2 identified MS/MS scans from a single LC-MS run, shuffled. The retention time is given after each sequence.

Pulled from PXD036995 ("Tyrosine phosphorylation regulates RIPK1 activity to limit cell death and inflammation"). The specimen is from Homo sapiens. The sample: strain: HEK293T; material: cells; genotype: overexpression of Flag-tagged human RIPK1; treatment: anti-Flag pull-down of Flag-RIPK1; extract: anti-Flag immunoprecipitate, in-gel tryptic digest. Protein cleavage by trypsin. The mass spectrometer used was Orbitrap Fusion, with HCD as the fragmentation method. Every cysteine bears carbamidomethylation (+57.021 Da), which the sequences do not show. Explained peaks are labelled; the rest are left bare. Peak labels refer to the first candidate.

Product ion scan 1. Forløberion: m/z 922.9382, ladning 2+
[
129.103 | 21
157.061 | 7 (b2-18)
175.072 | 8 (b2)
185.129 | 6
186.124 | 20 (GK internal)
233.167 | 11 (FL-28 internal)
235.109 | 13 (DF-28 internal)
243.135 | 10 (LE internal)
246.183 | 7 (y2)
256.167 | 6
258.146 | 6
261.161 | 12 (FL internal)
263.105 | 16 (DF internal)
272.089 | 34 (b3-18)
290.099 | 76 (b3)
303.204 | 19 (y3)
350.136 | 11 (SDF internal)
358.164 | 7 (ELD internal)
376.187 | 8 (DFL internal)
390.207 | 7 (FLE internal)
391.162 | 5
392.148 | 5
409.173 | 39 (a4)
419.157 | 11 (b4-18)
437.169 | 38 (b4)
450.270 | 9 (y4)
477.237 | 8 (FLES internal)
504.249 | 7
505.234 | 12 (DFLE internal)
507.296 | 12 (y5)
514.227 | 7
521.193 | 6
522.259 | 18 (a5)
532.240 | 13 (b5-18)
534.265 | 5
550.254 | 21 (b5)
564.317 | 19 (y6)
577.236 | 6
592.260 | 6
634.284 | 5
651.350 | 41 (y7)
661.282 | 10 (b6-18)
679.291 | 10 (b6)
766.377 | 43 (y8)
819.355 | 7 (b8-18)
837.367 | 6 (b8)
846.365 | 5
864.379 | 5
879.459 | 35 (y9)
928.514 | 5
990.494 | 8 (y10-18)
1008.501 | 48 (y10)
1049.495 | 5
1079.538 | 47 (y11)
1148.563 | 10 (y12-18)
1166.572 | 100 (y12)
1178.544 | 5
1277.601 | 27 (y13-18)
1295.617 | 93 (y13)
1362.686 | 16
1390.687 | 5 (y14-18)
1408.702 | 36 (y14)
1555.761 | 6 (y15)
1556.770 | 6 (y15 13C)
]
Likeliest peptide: SSDFLESAELDSGGFGKV, probability 99%
tR = 79.9 min

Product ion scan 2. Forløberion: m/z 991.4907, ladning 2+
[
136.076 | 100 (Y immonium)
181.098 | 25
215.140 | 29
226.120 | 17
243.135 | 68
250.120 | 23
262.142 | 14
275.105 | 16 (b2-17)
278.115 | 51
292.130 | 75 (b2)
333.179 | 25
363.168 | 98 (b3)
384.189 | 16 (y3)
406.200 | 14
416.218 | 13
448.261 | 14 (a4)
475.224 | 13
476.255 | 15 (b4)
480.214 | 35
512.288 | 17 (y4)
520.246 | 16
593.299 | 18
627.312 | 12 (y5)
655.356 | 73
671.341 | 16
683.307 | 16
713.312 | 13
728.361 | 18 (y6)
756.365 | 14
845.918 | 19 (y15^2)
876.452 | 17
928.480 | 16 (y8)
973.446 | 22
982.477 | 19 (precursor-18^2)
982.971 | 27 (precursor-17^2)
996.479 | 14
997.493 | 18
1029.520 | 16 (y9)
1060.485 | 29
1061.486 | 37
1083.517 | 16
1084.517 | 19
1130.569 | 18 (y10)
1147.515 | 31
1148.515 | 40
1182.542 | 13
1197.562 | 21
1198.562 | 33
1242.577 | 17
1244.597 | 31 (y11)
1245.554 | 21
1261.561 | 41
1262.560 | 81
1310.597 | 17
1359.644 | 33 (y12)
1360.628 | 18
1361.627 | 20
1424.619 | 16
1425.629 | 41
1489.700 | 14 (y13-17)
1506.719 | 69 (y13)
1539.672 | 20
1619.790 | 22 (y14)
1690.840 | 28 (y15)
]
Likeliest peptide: YQAIFDNTTSLTDKHLD, probability 99%
tR = 55.6 min